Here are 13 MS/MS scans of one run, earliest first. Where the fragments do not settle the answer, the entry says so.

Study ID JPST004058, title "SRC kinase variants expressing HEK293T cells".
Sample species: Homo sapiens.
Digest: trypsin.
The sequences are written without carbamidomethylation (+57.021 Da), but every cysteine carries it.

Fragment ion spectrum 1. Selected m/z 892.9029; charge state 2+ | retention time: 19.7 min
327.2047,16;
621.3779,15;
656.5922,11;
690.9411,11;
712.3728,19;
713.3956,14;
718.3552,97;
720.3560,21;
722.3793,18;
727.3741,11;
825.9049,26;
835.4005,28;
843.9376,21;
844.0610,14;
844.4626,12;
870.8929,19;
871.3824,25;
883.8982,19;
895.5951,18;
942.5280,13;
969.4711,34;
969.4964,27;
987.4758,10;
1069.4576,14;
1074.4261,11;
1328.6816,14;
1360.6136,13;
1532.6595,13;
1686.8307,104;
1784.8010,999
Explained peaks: 718.3552 y6, 712.3728 b7, 1360.6136 b13, 327.2047 y3-H3PO4, 969.4711 b10-H3PO4, 883.8982 prec-H2O²⁺, 1784.8010 prec
Assignment: RPGNSTVTSS(ph)PPVT(ph)PK
How sure: speculative
Next best: RPGNSTVTS(ph)SPPVT(ph)PK (speculative); RPGNSTVT(ph)SSPPVT(ph)PK (speculative)
The peaks do not settle the modification site.

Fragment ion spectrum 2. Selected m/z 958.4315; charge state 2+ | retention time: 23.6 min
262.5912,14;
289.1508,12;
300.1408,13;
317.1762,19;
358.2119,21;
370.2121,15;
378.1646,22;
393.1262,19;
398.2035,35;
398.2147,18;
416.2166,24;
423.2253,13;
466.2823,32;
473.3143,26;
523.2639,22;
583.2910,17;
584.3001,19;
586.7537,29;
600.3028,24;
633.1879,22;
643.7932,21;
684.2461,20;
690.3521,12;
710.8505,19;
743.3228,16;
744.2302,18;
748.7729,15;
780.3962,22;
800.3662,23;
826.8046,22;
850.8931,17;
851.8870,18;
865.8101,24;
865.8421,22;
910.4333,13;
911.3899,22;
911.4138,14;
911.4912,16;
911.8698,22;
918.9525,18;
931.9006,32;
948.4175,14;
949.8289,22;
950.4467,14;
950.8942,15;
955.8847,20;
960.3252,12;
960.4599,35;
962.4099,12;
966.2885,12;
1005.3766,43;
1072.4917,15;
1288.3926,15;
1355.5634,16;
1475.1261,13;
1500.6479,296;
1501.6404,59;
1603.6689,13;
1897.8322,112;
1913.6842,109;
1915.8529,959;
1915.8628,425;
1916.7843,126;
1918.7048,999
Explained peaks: 1005.3766 y8, 1500.6479 y13, 800.3662 y14²⁺, 850.8931 y15²⁺, 416.2166 b4, 600.3028 b6, 911.4912 b9, 398.2035 b4-H2O, 780.3962 b8-H2O, 289.1508 a3, 1915.8628 prec, 1501.6404 y13 isotope
Assignment: SQTVPSPTINNS(ph)GQYSR
How sure: tentative
Next best: SQTVPSPTINNSGQYS(ph)R (speculative); SQTVPSPTINNSGQY(ph)SR (speculative)
The peaks do not settle the modification site.

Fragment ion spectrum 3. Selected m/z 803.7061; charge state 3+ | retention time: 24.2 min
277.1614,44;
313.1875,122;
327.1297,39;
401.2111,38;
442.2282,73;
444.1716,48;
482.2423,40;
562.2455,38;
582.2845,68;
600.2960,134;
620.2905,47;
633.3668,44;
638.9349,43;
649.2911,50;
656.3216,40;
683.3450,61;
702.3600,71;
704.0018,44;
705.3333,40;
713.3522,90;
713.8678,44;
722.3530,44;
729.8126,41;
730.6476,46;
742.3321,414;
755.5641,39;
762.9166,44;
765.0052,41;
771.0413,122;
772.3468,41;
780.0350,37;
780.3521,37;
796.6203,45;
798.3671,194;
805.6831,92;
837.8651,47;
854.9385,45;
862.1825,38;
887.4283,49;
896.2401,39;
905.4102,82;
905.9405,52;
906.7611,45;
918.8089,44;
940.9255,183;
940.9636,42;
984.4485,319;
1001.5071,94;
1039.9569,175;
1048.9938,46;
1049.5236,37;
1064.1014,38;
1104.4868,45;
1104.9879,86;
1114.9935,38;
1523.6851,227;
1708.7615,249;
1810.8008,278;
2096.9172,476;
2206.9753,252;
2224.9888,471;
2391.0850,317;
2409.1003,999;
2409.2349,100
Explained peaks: 633.3668 y5, 649.2911 y11²⁺, 1523.6851 y13, 1708.7615 y15, 905.4102 y16²⁺, 940.9255 y17²⁺, 984.4485 y18²⁺, 2096.9172 y19, 2224.9888 y20, 742.3321 y20³⁺, 313.1875 b3, 442.2282 b4, 600.2960 b6, 1001.5071 y9-H3PO4, 713.3522 y13-H3PO4²⁺, 1039.9569 y19-H2O²⁺, 2206.9753 y20-H2O, 1104.4868 y20-NH3²⁺, 582.2845 b6-H2O, 683.3450 b7-H2O, 771.0413 prec-H3PO4³⁺, 2409.1003 prec, 327.1297 internal PDN, 1104.9879 y20-NH3²⁺ isotope
Assignment: ALQESATGQPEPTSS(ph)PDNKPFK
How sure: fair
Next best: ALQESATGQPEPTS(ph)SPDNKPFK (speculative)
The peaks do not settle the modification site.

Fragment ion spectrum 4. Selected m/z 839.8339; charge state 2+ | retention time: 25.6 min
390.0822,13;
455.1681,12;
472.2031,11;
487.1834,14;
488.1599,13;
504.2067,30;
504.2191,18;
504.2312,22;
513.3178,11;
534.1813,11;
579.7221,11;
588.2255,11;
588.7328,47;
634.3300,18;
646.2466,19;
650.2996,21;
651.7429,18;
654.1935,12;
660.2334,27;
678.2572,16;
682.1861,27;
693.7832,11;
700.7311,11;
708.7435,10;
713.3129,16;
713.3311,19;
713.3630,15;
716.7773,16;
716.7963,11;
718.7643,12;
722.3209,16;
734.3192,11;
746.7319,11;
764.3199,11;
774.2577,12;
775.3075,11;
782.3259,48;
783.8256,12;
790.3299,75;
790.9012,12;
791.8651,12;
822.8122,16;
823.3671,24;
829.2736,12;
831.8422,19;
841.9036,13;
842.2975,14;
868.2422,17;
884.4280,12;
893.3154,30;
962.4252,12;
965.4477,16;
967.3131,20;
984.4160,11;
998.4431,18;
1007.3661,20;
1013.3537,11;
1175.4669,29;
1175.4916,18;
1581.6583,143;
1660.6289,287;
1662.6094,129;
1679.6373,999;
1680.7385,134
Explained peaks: 650.2996 y6, 893.3154 y7, 1007.3661 y8, 1175.4669 y10, 588.2255 y10²⁺, 504.2067 b4, 579.7221 y10-NH3²⁺, 693.7832 y12-NH3²⁺, 487.1834 b4-NH3
Assignment: QM(ox)LDPANY(ph)GTGMER
How sure: good
Precursor mass error: +0.3 ppm
Bonds covered: 4 of 13

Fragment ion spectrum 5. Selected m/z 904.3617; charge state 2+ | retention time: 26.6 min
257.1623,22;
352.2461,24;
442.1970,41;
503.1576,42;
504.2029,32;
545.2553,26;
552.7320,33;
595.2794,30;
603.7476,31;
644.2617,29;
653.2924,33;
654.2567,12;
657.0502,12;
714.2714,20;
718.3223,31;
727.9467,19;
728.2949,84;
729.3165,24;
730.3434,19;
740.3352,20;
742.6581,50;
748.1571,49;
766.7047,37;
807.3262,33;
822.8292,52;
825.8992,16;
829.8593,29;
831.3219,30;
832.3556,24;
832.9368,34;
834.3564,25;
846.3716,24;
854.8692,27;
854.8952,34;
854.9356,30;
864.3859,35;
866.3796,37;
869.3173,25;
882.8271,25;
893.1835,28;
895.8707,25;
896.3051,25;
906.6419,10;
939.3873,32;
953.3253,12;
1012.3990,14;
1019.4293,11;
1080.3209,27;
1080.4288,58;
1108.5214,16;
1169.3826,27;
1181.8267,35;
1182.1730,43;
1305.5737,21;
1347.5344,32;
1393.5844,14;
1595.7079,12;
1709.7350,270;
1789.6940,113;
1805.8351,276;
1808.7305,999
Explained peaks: 869.3173 y6, 1080.4288 y8, 1305.5737 y10, 653.2924 y10²⁺, 822.8292 y13²⁺, 503.1576 b4, 728.2949 b6, 939.3873 b8, 831.3219 b13²⁺
Assignment: YATS(ph)PKPNNSY(ph)MFK
How sure: tentative
Next best: Y(ph)ATSPKPNNSY(ph)MFK (speculative); YAT(ph)SPKPNNSY(ph)MFK (speculative); YATS(ph)PKPNNS(ph)YMFK (speculative)
The peaks do not settle the modification site.

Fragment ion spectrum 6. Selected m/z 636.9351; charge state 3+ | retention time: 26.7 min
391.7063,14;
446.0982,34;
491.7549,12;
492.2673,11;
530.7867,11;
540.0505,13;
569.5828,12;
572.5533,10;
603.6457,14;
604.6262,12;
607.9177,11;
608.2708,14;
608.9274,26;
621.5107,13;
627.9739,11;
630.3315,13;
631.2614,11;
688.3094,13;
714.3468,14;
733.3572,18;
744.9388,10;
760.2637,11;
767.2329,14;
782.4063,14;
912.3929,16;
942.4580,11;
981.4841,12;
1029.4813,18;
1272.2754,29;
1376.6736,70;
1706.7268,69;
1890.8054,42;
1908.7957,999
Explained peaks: 782.4063 y6, 391.7063 y6²⁺, 942.4580 y7, 1029.4813 y8, 1376.6736 y11, 1706.7268 y13, 569.5828 y13³⁺, 446.0982 b3, 767.2329 b6, 631.2614 prec-NH3³⁺, 1908.7957 prec
Assignment: SDY(ph)SPHISCHDELLR
How sure: good
Next best: S(ph)DYSPHISCHDELLR (speculative)
The peaks do not settle the modification site.
Precursor mass error: -2.0 ppm
Bonds covered: 7 of 14

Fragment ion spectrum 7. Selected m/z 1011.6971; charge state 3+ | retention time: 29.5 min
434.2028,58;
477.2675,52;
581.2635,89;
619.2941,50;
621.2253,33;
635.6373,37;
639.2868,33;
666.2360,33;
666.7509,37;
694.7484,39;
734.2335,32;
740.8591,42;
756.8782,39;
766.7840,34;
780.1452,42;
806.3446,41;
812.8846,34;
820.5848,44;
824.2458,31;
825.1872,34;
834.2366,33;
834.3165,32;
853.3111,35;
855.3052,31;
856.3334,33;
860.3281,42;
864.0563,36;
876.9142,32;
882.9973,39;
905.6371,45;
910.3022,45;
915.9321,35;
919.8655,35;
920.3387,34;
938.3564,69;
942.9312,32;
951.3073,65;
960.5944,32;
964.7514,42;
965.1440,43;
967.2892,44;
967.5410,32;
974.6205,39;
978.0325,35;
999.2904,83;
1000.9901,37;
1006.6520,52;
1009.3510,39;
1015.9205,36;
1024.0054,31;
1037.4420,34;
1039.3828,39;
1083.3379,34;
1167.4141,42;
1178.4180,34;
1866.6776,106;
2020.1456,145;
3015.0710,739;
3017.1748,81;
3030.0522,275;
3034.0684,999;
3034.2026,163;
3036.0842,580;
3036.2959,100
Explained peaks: 434.2028 y4, 581.2635 y5, 938.3564 y8, 1167.4141 y10, 619.2941 b7, 766.7840 b14²⁺, 1866.6776 b17, 920.3387 y8-H2O, 1039.3828 b19-H2O²⁺
Assignment: RGAYGGGYGGYDDY(ph)NGYNDGY(ph)GFGSDR
How sure: speculative
Next best: RGAYGGGYGGY(ph)DDYNGYNDGY(ph)GFGSDR (speculative); RGAYGGGY(ph)GGYDDYNGYNDGY(ph)GFGSDR (speculative); RGAYGGGYGGYDDYNGY(ph)NDGY(ph)GFGSDR (speculative)
The peaks do not settle the modification site.

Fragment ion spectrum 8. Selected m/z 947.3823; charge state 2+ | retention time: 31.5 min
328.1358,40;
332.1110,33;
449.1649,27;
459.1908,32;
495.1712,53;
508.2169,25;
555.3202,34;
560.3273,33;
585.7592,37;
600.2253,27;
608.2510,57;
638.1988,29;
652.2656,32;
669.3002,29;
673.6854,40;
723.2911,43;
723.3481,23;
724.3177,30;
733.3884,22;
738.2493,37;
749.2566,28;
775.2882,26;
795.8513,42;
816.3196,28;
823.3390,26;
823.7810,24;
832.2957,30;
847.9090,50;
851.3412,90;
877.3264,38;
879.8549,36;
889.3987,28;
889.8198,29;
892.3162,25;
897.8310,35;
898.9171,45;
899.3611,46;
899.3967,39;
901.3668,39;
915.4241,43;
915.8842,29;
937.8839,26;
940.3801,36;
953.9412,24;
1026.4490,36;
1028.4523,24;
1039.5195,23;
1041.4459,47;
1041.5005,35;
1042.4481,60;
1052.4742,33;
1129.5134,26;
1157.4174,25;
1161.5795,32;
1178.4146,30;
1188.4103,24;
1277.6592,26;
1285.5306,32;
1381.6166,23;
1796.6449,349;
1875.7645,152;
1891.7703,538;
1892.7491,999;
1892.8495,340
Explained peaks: 555.3202 y5, 1026.4490 y8, 669.3002 b6-H3PO4, 749.2566 b6-H2O
Assignment: T(ph)YSTSFTPMY(ph)HAVTK
How sure: speculative
Next best: TYS(ph)TSFTPMY(ph)HAVTK (speculative); TY(ph)STSFTPMY(ph)HAVTK (speculative); TYSTS(ph)FTPMY(ph)HAVTK (speculative)
The peaks do not settle the modification site.

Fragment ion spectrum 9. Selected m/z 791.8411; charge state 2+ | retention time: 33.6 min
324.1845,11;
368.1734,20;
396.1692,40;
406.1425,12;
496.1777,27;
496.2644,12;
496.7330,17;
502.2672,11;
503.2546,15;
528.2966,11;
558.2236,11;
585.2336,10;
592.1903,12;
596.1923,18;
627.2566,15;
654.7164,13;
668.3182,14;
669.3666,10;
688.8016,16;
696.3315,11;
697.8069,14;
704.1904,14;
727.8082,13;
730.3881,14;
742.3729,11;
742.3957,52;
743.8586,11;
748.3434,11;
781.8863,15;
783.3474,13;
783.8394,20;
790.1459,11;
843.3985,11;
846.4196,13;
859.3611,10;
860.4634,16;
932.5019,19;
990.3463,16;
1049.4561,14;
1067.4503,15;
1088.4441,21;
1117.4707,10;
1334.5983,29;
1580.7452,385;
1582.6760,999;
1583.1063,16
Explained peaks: 730.3881 y6, 1088.4441 y8, 1334.5983 y10, 396.1692 b3, 990.3463 b7, 727.8082 y11-NH3²⁺, 368.1734 a3, 1582.6760 prec
Assignment: (pyro)-QHFVY(ph)DHVFAEK
How sure: good
Precursor mass error: +1.5 ppm
Bonds covered: 5 of 11

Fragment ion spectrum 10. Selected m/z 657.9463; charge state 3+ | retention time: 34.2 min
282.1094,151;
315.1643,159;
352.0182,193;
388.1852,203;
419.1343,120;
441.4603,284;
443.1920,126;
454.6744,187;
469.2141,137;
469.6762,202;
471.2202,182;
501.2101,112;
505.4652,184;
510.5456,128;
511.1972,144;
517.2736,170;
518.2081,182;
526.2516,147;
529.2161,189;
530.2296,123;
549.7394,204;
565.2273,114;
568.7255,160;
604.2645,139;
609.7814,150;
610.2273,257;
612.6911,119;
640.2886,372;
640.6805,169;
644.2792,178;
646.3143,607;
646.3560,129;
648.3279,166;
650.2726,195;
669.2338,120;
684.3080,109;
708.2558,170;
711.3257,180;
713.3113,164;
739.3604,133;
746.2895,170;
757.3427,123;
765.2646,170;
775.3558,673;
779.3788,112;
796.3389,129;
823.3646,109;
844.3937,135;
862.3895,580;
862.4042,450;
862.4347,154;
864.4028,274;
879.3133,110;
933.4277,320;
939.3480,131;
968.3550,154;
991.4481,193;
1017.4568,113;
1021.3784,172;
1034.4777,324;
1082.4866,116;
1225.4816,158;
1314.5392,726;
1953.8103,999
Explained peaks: 517.2736 y4, 646.3143 y5, 775.3558 y6, 388.1852 y6²⁺, 862.3895 y7, 933.4277 y8, 1034.4777 y9, 757.3427 y6-H2O, 1017.4568 y9-NH3, 640.2886 b7-H3PO4, 711.3257 b8-H3PO4, 1021.3784 b10-H2O, 315.1643 internal ATAA
Assignment: TES(ph)PATAAETASEELDNR
How sure: tentative
Next best: T(ph)ESPATAAETASEELDNR (speculative); TESPAT(ph)AAETASEELDNR (speculative)
The peaks do not settle the modification site.

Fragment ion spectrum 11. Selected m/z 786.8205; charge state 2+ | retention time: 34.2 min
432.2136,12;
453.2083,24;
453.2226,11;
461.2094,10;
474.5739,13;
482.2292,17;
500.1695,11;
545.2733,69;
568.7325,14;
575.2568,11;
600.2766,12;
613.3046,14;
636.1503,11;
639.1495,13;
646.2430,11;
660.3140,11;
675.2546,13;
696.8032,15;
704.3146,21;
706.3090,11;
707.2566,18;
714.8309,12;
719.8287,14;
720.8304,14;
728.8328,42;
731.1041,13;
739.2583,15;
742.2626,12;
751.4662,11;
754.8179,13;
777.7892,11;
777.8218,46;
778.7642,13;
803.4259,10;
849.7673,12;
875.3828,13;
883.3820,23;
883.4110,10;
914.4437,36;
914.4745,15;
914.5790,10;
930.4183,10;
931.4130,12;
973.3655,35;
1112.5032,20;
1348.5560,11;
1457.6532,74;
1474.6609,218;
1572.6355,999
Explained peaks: 545.2733 y4, 973.3655 y8, 1348.5560 y11, 453.2083 b4, 600.2766 b5, 875.3828 y8-H3PO4, 777.8218 prec-H2O²⁺, 1572.6355 prec
Assignment: HSDLFSSSS(ph)PWDK
How sure: tentative
Next best: HSDLFS(ph)SSSPWDK (speculative); HSDLFSSS(ph)SPWDK (speculative); HSDLFSS(ph)SSPWDK (speculative)
The peaks do not settle the modification site.

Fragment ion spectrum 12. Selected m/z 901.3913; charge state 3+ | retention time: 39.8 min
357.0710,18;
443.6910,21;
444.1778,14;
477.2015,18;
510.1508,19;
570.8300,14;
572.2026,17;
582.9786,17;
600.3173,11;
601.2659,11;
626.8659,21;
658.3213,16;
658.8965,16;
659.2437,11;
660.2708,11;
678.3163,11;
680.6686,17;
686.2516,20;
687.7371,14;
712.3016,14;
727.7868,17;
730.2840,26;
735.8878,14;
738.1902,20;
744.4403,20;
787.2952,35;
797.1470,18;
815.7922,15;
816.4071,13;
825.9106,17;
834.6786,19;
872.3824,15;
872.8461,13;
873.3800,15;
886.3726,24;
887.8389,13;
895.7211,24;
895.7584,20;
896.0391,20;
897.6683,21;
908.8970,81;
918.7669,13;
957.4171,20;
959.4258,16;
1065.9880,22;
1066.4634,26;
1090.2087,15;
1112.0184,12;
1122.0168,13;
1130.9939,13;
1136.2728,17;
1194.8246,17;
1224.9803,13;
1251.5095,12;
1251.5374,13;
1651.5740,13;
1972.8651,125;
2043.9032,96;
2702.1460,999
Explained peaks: 600.3173 y6, 873.3800 y15²⁺, 908.8970 y16²⁺, 1972.8651 y18, 2043.9032 y19, 1065.9880 y20²⁺, 1251.5095 y22²⁺, 834.6786 y22³⁺, 872.3824 y23³⁺, 572.2026 b4, 659.2437 b5, 730.2840 b6, 787.2952 b7, 886.3726 b8, 957.4171 b9, 895.7211 prec-NH3³⁺, 2702.1460 prec
Assignment: SLY(ph)QSAGVAPESFEY(ph)IEAHGTGTK
How sure: good
Precursor mass error: +6.3 ppm
Bonds covered: 9 of 23

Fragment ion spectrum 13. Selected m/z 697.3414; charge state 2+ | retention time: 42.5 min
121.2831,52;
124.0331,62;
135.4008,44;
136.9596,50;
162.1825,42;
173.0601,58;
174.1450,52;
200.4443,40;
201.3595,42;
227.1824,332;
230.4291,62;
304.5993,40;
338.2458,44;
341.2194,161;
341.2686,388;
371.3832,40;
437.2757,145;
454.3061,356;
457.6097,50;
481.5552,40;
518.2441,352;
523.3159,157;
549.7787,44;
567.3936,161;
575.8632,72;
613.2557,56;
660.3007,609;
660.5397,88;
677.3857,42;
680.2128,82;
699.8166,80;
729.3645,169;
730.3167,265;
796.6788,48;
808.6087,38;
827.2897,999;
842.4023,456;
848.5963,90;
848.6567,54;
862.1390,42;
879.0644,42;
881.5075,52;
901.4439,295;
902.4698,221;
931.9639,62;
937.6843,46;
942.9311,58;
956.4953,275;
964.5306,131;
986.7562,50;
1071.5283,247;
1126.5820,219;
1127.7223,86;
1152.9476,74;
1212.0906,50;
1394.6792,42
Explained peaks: 660.3007 y6, 827.2897 y7, 341.2194 b3, 454.3061 b4, 567.3936 b5, 842.4023 y8-H3PO4, 437.2757 b4-NH3, 901.4439 b8-NH3
Assignment: ILNLLS(ph)PSDGER
How sure: good
Precursor mass error: +2.3 ppm
Bonds covered: 4 of 11